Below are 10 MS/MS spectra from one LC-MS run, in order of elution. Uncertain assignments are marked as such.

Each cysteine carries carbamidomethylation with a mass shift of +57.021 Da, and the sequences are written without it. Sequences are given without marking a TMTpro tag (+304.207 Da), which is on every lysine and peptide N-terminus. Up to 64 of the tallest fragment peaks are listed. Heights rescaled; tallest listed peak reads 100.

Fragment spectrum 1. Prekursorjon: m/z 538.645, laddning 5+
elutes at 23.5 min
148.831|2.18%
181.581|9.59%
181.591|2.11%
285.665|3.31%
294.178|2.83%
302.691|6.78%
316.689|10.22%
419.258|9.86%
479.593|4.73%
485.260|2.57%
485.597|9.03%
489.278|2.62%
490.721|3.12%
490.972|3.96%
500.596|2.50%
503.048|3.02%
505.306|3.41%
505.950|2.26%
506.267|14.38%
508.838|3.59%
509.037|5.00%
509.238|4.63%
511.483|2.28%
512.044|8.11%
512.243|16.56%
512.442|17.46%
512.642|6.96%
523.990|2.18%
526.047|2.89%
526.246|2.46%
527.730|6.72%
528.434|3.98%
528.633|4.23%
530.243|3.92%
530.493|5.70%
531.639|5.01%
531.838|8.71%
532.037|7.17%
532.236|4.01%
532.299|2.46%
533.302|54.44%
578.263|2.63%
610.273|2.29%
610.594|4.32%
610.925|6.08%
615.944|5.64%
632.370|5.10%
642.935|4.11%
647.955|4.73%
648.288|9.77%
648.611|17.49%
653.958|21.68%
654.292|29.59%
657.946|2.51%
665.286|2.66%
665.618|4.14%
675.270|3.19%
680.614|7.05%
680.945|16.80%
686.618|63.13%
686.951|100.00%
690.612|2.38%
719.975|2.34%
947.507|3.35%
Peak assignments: {"489.278": "y4", "610.594": "y14^3+", "686.618": "y16^3+ +NN", "419.258": "b1 +N", "533.302": "b2 +N", "632.370": "b3 +V", "505.306": "a2", "610.925": "y14^3+ iso1", "686.951": "y16^3+ iso1"}
Interpretation: NNVNNSEHM[Oxidation]REHS[Phospho]NHTVNR (prob. 65%) / NNVNNS[Phospho]EHM[Oxidation]REHSNHTVNR (prob. 20%) / NNVNNSEHM[Oxidation]REHSNHT[Phospho]VNR (prob. 5%)
The site of the modification is ambiguous.

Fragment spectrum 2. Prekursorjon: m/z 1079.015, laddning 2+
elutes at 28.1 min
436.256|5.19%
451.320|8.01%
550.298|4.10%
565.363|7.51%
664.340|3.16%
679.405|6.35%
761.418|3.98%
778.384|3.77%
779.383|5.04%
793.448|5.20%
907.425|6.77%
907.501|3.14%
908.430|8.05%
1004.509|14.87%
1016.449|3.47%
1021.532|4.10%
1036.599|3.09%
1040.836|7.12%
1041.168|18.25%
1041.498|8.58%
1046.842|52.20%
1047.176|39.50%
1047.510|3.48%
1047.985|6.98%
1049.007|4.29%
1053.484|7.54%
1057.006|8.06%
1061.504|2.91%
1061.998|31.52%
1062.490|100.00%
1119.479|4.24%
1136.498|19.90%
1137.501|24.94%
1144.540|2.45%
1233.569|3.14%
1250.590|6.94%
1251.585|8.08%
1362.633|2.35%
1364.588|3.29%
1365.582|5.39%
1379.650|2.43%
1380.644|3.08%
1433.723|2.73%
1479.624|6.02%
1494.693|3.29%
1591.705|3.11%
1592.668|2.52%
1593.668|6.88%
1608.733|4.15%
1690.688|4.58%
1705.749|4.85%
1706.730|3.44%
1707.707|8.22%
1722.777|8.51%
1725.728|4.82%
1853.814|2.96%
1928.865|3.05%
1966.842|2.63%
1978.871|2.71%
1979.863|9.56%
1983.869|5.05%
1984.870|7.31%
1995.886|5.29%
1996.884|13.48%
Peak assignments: {"451.320": "y1 +K", "565.363": "y2 +N", "679.405": "y3 +N", "793.448": "y4 +N", "907.501": "y5 +N", "1021.532": "y6 +N", "1379.650": "y9 +END", "436.256": "b1 +M", "550.298": "b2 +N", "664.340": "b3 +N", "778.384": "b4 +N", "907.425": "b5 +E", "1136.498": "b7 +ND", "1364.588": "b9 +NN", "1592.668": "b11 +NN", "1004.509": "y6-NH3", "1233.569": "y8-NH3", "1362.633": "y9-NH3", "1119.479": "b7-NH3", "1137.501": "b7 iso1", "1365.582": "b9 iso1", "1380.644": "y9 iso1"}
Interpretation: MNNNENDNNNNNK (prob. 99%)
Theoretical neutral mass: 2156.0162 Da

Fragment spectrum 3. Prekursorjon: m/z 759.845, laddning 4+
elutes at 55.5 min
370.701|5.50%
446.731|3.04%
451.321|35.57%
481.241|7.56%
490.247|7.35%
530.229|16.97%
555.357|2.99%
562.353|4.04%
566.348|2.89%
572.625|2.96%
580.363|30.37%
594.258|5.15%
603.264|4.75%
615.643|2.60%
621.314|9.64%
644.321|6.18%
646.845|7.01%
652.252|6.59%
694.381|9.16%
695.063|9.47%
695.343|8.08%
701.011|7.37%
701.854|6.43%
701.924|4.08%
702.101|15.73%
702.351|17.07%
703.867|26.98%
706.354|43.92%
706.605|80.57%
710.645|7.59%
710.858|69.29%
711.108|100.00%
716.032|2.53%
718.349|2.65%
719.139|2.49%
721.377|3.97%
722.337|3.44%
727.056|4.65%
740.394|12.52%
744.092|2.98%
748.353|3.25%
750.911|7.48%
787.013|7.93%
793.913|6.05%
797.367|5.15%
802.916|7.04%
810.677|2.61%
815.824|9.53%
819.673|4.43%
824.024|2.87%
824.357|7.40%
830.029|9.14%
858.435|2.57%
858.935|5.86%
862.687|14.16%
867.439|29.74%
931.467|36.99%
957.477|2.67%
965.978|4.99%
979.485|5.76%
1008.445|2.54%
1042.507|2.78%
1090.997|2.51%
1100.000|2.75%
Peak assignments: {"451.321": "y1 +K", "580.363": "y2 +E", "740.394": "y3 +C", "370.701": "y3^2+", "1008.445": "y5 +S[Phospho]T", "652.252": "y7^2+ +QS[Phospho]", "815.824": "y10^2+ +PTE", "555.357": "b2 +IH", "646.845": "b8^2+", "703.867": "b9^2+ +N", "802.916": "b11^2+ +PT", "867.439": "b12^2+ +E", "931.467": "b13^2+ +Q", "621.314": "b13^3+", "819.673": "b17^3+", "862.687": "b18^3+ +E", "562.353": "y2-H2O", "603.264": "y7-H3PO4^2+", "793.913": "b11-H2O^2+", "858.435": "b12-H2O^2+", "965.978": "b14-H3PO4^2+", "1100.000": "b16-H3PO4^2+"}
Interpretation: IHHSVHNYNPTEQS[Phospho]S[Phospho]TCEK (prob. 50%) / IHHSVHNYNPTEQS[Phospho]ST[Phospho]CEK (prob. 45%)
The site of the modification is ambiguous.

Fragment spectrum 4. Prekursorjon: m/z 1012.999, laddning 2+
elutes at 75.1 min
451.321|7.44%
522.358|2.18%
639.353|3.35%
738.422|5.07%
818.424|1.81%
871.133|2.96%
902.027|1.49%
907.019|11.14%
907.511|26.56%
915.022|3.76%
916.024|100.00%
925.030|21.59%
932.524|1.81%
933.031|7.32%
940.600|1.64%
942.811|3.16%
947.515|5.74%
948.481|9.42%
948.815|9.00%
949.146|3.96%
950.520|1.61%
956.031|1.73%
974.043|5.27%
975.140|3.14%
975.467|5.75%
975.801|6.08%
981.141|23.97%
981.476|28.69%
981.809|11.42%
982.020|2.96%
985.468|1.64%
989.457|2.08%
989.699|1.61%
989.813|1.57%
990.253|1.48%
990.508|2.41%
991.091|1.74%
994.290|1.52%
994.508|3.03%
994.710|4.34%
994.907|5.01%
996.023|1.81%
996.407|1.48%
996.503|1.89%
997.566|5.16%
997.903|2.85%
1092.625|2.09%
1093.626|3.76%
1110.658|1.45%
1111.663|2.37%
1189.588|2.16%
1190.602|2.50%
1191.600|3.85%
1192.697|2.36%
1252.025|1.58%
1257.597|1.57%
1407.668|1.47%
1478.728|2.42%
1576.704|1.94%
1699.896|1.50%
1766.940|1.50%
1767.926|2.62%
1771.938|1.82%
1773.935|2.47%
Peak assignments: {"451.321": "y1 +K", "522.358": "y2 +A", "1189.588": "y7", "639.353": "b3-H3PO4", "738.422": "b4-H3PO4", "1190.602": "y7 iso1"}
Interpretation: NHT[Phospho]VS[Phospho]LCNIAK (prob. 90%)
Theoretical neutral mass: 2023.9813 Da

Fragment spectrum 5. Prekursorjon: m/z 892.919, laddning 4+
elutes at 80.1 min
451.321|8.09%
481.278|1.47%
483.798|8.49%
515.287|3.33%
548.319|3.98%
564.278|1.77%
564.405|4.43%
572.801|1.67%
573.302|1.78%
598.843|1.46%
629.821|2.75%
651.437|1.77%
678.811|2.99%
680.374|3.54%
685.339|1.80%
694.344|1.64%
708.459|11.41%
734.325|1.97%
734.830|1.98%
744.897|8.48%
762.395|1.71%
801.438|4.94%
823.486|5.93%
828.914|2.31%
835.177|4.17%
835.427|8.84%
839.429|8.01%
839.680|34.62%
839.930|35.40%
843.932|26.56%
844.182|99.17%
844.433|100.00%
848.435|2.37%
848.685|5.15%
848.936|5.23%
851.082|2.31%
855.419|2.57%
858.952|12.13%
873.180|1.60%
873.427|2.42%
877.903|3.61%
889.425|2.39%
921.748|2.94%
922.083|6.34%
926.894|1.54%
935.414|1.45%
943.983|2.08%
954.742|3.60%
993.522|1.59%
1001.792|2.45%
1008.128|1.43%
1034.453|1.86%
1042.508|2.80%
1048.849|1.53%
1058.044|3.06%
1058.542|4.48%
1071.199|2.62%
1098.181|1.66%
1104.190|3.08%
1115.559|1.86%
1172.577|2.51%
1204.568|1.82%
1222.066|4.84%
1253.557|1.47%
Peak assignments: {"451.321": "y1 +K", "564.405": "y2 +L", "651.437": "y3 +S", "708.459": "y4 +G", "823.486": "y5 +D", "564.278": "y7^2+ +S[Phospho]H", "678.811": "y9^2+ +ND", "926.894": "y13^2+", "483.798": "b3^2+ +NKD", "548.319": "b4^2+ +E", "598.843": "b5^2+ +T", "680.374": "b6^2+ +Y", "744.897": "b7^2+ +E", "801.438": "b8^2+ +I", "858.952": "b9^2+ +D", "1042.508": "b12^2+ +S[Phospho]TV", "515.287": "y7-H3PO4^2+", "572.801": "y8-H3PO4^2+", "629.821": "y9-H3PO4^2+", "694.344": "y10-H3PO4^2+", "734.325": "y10-H2O^2+", "877.903": "y13-H3PO4^2+", "935.414": "y14-H3PO4^2+", "943.983": "b11-H3PO4^2+", "993.522": "b12-H3PO4^2+", "1058.044": "b13-H3PO4^2+", "1172.577": "b15-H3PO4^2+", "573.302": "y8-H3PO4^2+ iso1", "734.830": "y10-H2O^2+ iso1", "1058.542": "b13-H3PO4^2+ iso1"}
Interpretation: NKDETYEIDS[Phospho]TVENDS[Phospho]HDGSLK (prob. 60%) / NKDETYEIDST[Phospho]VENDS[Phospho]HDGSLK (prob. 40%)
The site of the modification is ambiguous.

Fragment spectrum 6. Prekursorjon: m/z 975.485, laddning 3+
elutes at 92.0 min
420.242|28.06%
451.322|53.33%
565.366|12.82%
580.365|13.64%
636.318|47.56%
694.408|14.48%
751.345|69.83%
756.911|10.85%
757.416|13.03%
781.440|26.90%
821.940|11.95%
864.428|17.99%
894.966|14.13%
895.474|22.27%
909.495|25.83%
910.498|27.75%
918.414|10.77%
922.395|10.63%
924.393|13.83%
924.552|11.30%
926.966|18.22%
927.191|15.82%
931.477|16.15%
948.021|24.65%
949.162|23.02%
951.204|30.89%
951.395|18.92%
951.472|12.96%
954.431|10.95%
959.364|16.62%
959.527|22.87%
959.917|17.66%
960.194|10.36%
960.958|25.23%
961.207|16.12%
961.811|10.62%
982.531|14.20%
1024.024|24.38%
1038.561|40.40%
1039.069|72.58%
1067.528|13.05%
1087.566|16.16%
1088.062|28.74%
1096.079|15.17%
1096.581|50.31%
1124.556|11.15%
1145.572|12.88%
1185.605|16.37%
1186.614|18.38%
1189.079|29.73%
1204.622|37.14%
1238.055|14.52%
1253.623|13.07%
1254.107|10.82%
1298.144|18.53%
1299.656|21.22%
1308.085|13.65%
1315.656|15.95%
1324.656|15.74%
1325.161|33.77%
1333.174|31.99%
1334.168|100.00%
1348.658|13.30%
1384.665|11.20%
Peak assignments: {"451.322": "y1 +K", "580.365": "y2 +E", "694.408": "y3 +N", "781.440": "y4 +S", "909.495": "y5 +Q", "1185.605": "y7 +FE", "1087.566": "y12^2+", "420.242": "b1 +D", "636.318": "b3 +TD", "751.345": "b4 +D", "864.428": "b5 +I", "1038.561": "y12-H3PO4^2+", "1096.079": "y13-H3PO4^2+", "756.911": "b8-H3PO4^2+", "894.966": "b10-H3PO4^2+", "757.416": "b8-H3PO4^2+ iso1", "895.474": "b10-H3PO4^2+ iso1", "910.498": "y5 iso1", "1039.069": "y12-H3PO4^2+ iso1", "1088.062": "y12^2+ iso1", "1186.614": "y7 iso1"}
Interpretation: DTDDIS[Phospho]FKEFEQSNEK (prob. 99%)
Theoretical neutral mass: 2923.4310 Da

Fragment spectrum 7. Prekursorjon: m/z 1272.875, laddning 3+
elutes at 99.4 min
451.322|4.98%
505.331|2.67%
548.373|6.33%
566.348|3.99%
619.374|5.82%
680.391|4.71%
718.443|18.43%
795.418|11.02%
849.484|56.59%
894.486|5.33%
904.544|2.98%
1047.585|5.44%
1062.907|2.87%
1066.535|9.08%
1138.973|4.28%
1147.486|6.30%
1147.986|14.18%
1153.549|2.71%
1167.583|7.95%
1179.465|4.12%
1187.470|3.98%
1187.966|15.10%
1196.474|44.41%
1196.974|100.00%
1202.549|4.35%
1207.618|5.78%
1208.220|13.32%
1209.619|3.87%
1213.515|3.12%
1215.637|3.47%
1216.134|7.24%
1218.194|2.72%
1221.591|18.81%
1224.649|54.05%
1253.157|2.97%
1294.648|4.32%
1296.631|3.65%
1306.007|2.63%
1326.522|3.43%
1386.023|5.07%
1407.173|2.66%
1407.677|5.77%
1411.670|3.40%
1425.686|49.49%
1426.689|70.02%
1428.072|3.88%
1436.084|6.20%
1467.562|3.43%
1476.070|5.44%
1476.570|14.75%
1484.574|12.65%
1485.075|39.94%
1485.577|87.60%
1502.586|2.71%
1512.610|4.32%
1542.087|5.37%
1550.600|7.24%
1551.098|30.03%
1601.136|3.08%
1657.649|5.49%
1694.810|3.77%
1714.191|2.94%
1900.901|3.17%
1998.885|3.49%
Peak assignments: {"451.322": "y1 +K", "566.348": "y2 +D", "680.391": "y3 +N", "795.418": "y4 +D", "894.486": "y5 +V", "1066.535": "y7 +GD", "1167.583": "y8 +T", "1296.631": "y9 +E", "1196.474": "y19^2+", "1484.574": "y24^2+", "505.331": "b2 +SL", "619.374": "b3 +N", "718.443": "b4 +V", "849.484": "b5 +M", "1047.585": "b7 +PT", "1207.618": "b8 +C", "1294.648": "b9 +S", "1425.686": "b10 +M", "1147.486": "y19-H3PO4^2+", "1187.470": "y19-H2O^2+", "1187.966": "y19-NH3^2+", "1476.070": "y24-NH3^2+", "1407.677": "b10-H2O", "1147.986": "y19-H3PO4^2+ iso1", "1196.974": "y19^2+ iso1", "1426.689": "b10 iso1", "1476.570": "y24-NH3^2+ iso1", "1485.075": "y24^2+ iso1", "1485.577": "y24^2+ iso2"}
Interpretation: SLNVMPTCSMPGNDSDS[Phospho]NDNETGDVDNDK (prob. 50%) / SLNVMPTCSMPGNDS[Phospho]DSNDNETGDVDNDK (prob. 50%)
The site of the modification is ambiguous.

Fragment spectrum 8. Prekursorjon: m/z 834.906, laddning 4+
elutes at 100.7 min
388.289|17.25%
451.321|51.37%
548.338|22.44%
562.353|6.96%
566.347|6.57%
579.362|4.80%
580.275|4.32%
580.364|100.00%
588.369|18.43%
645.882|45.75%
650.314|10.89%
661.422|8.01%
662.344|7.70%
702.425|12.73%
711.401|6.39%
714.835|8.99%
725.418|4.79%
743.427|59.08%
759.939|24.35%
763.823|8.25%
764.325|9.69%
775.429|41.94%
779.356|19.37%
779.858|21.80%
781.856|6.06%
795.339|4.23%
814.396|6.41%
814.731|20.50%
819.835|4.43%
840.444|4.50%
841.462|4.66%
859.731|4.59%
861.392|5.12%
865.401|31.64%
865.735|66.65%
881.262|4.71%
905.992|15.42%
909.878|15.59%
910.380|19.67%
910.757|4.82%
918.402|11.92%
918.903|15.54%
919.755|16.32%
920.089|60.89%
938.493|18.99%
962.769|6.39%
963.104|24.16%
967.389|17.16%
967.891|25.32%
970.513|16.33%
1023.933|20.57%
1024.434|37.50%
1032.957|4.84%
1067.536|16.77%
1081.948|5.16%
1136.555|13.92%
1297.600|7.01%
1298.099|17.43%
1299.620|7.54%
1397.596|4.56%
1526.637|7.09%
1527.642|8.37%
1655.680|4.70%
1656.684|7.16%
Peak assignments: {"451.321": "y1 +K", "580.364": "y2 +E", "743.427": "y3 +Y", "588.369": "y4^2+ +K", "645.882": "y5^2+ +D", "702.425": "y6^2+ +I", "759.939": "y7^2+ +D", "905.992": "y9^2+ +EY", "970.513": "y10^2+ +E", "662.344": "b3 +NEN", "775.429": "b4 +I", "938.493": "b5 +Y", "1067.536": "b6 +E", "1397.596": "b8 +S[Phospho]Y", "1526.637": "b9 +E", "1655.680": "b10 +E", "1297.600": "b15^2+", "562.353": "y2-H2O", "725.418": "y3-H2O", "579.362": "y4-H2O^2+", "1136.555": "b7-H3PO4", "1299.620": "b8-H3PO4", "548.338": "int(DK)", "661.422": "int(IDK)", "711.401": "int(DKY)", "840.444": "int(DKYE)", "1298.099": "b15^2+ iso1", "1527.642": "b9 iso1", "1656.684": "b10 iso1"}
Interpretation: NENIYES[Phospho]YEEYDIDKYEK (prob. 99%)
Theoretical neutral mass: 3335.5944 Da

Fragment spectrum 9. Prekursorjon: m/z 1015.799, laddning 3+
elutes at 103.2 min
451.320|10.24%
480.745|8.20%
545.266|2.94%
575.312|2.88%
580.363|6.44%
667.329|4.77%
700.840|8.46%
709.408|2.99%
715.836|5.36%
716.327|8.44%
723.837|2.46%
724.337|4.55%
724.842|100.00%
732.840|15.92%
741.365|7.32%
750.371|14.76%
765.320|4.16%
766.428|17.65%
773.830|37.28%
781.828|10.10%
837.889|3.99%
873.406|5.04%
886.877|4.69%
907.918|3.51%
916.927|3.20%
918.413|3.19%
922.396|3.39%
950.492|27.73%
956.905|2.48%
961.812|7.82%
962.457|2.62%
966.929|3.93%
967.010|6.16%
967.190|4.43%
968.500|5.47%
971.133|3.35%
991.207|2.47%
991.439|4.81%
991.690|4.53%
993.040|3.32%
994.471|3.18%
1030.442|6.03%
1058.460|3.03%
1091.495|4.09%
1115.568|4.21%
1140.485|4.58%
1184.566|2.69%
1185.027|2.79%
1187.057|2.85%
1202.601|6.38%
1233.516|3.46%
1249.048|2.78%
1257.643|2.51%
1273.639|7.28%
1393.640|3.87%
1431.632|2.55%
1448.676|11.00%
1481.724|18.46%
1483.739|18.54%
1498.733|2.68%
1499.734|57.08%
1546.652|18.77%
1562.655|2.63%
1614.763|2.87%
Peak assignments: {"451.320": "y1 +K", "580.363": "y2 +E", "709.408": "y3 +E", "766.428": "y4 +G", "968.500": "y5 +W[Oxidation]", "1115.568": "y6 +F", "1202.601": "y7 +S", "1273.639": "y8 +A", "1499.734": "y10 +PE", "750.371": "y10^2+", "1614.763": "y11 +D", "994.471": "y14^2+ +EML", "1187.057": "y17^2+ +RND", "1058.460": "b6", "1431.632": "b9 +EML", "1546.652": "b10 +D", "773.830": "b10^2+", "886.877": "b12^2+ +PE", "922.396": "b13^2+ +A", "1140.485": "b16^2+ +SFW[Oxidation]", "1233.516": "b18^2+ +GE", "950.492": "y5-H2O", "1481.724": "y10-H2O", "741.365": "y10-H2O^2+", "575.312": "b3-H3PO4", "480.745": "b6-H3PO4^2+", "545.266": "b7-H3PO4^2+", "667.329": "b9-H3PO4^2+", "1448.676": "b10-H3PO4", "724.842": "b10-H3PO4^2+", "765.320": "b10-NH3^2+", "837.889": "b12-H3PO4^2+", "873.406": "b13-H3PO4^2+", "916.927": "b14-H3PO4^2+", "956.905": "b14-H2O^2+", "1030.442": "b15-H2O^2+", "1091.495": "b16-H3PO4^2+", "1249.048": "b19-H3PO4^2+"}
Interpretation: S[Phospho]NSRNDEMLDPEASFW[Oxidation]GEEK (prob. 99%)
Theoretical neutral mass: 3044.3720 Da

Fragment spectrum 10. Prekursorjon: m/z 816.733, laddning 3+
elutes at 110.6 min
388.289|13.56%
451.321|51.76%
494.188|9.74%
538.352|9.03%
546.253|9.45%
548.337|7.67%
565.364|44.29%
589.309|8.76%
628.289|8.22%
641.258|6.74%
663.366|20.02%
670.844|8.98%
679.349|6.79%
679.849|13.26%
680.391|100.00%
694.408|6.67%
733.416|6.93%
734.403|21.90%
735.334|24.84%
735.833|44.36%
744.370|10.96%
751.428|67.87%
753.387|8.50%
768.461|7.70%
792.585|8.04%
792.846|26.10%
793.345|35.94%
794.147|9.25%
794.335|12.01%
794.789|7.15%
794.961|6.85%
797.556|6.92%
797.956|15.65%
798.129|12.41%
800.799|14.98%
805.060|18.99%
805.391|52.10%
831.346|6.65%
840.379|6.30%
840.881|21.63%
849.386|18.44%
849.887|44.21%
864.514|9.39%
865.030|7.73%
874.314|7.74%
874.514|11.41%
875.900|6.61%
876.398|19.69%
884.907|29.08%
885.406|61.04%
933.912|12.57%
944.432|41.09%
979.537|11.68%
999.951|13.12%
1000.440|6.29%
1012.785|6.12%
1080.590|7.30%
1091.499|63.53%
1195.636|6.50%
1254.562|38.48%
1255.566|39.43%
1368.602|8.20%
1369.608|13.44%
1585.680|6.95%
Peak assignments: {"451.321": "y1 +K", "565.364": "y2 +N", "680.391": "y3 +D", "751.428": "y4 +A", "864.514": "y5 +L", "979.537": "y6 +D", "1080.590": "y7 +T", "679.349": "y9^2+ +YN", "831.346": "b4", "944.432": "b5 +L", "1091.499": "b6 +F", "1254.562": "b7 +Y", "1368.602": "b8 +N", "548.337": "y2-NH3", "663.366": "y3-NH3", "733.416": "y4-H2O", "734.403": "y4-NH3", "589.309": "y8-NH3^2+", "670.844": "y9-NH3^2+", "744.370": "y10-NH3^2+", "494.188": "int(YNTD)", "1255.566": "b7 iso1", "1369.608": "b8 iso1"}
Interpretation: ETT[Phospho]DLFYNTDLADNK (prob. 55%) / ET[Phospho]TDLFYNTDLADNK (prob. 45%)
The site of the modification is ambiguous.

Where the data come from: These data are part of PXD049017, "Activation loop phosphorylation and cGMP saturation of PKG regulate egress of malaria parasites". The origin of the sample is Plasmodium falciparum 3D7. Sample conditions: strain: 3D7; material: schizonts; treatment: compound 2 for 2 h then washout for 15 min; extract: phosphopeptides (SMOAC TiO2 and Fe-NTA), high pH reversed-phase fraction; tmt mix: PKG-GFP control, pkg T695A and pkg T695E lines (rapamycin treated), 3 biological x 2 technical replicates; fraction: 4. Digested with trypsin. Fragmentation: CID; instrument: Orbitrap Eclipse.